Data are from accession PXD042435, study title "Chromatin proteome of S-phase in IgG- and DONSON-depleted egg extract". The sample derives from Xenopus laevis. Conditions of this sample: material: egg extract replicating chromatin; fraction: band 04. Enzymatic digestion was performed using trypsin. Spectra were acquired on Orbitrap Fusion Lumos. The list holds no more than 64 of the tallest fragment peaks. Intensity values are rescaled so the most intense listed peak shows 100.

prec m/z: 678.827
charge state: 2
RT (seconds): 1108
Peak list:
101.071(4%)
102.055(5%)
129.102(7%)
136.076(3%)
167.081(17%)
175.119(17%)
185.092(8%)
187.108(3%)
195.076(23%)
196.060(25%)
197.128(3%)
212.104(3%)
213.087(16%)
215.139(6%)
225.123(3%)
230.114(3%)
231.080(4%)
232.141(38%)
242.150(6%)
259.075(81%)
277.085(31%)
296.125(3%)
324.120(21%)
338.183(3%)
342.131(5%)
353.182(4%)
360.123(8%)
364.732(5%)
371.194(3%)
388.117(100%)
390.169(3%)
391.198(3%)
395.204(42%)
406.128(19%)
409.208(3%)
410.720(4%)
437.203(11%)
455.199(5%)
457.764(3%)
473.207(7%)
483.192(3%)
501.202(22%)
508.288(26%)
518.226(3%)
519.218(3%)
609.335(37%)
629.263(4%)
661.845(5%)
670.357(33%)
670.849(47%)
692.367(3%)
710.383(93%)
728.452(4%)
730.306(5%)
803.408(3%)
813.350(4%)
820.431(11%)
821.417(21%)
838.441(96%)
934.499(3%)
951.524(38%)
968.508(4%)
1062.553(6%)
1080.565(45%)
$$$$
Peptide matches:
#1 EM[+15.9949]ELQTTLYGR, probability 99%
Elemental formula: C57H93N15O21S
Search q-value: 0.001
Observed mass: 1355.639 Da
Peak labels: {"101.071": "imm. Q", "102.055": "a1", "136.076": "imm. Y", "175.119": "y1", "197.128": "TL-H2O internal", "212.104": "QT-H2O internal", "213.087": "b2-CH4SO", "215.139": "TL internal", "230.114": "QT internal", "232.141": "y2", "242.150": "LQ internal", "259.075": "b2-H2O", "277.085": "b2", "342.131": "b3-CH4SO", "353.182": "ELQ-H2O internal", "371.194": "ELQ internal", "388.117": "b3-H2O", "390.169": "M[+15.9949]EL internal", "395.204": "y3", "406.128": "b3", "410.720": "y7-H2O++", "501.202": "b4-H2O", "508.288": "y4", "518.226": "M[+15.9949]ELQ internal", "609.335": "y5", "629.263": "b5-H2O", "692.367": "y6-H2O", "710.383": "y6", "730.306": "b6-H2O", "820.431": "y7-H2O", "821.417": "y7-NH3", "838.441": "y7", "934.499": "y8-NH3", "951.524": "y8", "1062.553": "y9-H2O", "1080.565": "y9"}